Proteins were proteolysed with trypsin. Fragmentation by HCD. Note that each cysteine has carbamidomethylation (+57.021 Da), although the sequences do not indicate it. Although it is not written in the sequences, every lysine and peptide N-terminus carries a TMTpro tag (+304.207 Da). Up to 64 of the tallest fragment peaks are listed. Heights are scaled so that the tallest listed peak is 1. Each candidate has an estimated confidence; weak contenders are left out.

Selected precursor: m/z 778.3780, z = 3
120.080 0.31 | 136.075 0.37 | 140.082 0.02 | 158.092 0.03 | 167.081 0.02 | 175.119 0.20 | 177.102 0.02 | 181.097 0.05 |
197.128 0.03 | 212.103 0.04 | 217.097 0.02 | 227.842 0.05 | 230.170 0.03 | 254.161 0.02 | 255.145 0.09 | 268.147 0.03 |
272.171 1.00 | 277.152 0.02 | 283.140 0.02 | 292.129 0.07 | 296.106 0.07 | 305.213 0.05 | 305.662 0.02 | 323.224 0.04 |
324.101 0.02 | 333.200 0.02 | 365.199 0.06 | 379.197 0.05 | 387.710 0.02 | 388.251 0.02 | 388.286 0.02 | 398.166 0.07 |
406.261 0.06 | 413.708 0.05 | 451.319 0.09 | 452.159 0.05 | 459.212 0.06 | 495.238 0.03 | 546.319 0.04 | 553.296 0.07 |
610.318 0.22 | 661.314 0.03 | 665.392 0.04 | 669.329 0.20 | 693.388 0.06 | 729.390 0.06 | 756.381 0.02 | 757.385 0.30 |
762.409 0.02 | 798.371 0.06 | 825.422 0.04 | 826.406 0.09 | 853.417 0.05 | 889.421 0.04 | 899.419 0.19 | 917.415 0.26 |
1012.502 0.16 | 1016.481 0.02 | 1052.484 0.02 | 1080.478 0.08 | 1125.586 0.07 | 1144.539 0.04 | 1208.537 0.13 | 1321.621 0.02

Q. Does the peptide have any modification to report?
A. Yes; oxidation on M2.

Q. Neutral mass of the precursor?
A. 2332.112 Da, calculated as (m/z − 1.00728) × 3.

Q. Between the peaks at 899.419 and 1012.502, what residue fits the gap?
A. Observed 113.083, residue mass 113.084, matched to leucine or isoleucine (L/I).

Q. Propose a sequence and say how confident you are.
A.
1) TM(ox)GFCYQILTEPNADPR | 99%

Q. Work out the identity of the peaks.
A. imm. F 120.080; imm. Y 136.075; y1-NH3 158.092; y1 175.119; int(PN) 212.103; y2-H2O 254.161; y2-NH3 255.145; y2 272.171; int(PNA) 283.140; int(YQ) 292.129; int(CY-CO) 296.106; cleaved tag 305.213; int(CY) 324.101; int(PNAD) 398.166; b1 406.261; int(CYQ) 452.159; b3-CH4SO 546.319; b2 553.296; b3 610.318; y6 669.329; b4-CH4SO 693.388; a4 729.390; b4 757.385; y7 798.371; b5-CH4SO 853.417; a5 889.421; y8 899.419; b5 917.415; y9 1012.502; b6-CH4SO 1016.481; a6 1052.484; b6 1080.478; y10 1125.586; b7-CH4SO 1144.539; b7 1208.537; b8 1321.621

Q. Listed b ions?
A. b1, b2, b3, b4, b5, b6, b7 and b8.